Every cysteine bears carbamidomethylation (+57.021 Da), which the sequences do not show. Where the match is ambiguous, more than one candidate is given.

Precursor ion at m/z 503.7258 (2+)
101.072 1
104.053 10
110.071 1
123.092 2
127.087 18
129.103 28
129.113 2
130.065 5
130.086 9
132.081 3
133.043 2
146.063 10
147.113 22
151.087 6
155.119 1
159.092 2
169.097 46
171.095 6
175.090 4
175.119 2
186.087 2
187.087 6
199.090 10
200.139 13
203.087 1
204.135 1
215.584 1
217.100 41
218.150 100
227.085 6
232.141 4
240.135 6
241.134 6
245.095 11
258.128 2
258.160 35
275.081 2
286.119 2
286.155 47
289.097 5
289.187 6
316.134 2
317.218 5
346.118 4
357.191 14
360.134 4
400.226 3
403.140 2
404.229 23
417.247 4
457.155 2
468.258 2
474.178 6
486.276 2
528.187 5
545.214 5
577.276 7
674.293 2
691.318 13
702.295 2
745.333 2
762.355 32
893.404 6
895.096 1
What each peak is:
  147.113 y1+
  218.150 y2+
  289.187 y3+
  417.247 y4+
  577.276 y5+
  691.318 y6+
  762.355 y7+
  893.404 y8+
  245.095 b2+
  316.134 b3+
  129.103 y1-H2O+
  130.086 y1-NH3+
  200.139 y2-H2O+
  400.226 y4-NH3+
  674.293 y6-NH3+
  745.333 y7-NH3+
  227.085 b2-H2O+
  217.100 a2+
  175.090 int. MA-CO
  186.087 int. AN
  203.087 int. MA
  275.081 int. NC
  289.097 int. CQ
  346.118 int. ANC
  360.134 int. CQA
  403.140 int. NCQ
  474.178 int. ANCQ
  101.072 Imm-Q
  104.053 Imm-M
  133.043 Imm-C(cam)
Proposed peptides:
- [Acetyl]-AMANCQAAK 0.90
Mods: acetylation on the N-terminus; Chemical formula: C39H67N13O14S2; Monoisotopic mass: 1005.4372 Da; Intensity explained: 55%; Backbone bonds with an ion: 8 of 8; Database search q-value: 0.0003; Protein: Fructose-bisphosphate aldolase B (ALDOB, P05062); Location: 332-340

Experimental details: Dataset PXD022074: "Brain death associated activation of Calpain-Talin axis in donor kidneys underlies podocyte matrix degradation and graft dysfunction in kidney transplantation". Taxonomy: Homo sapiens. Digestion of the proteins employed trypsin. MS/MS acquired on Q Exactive HF.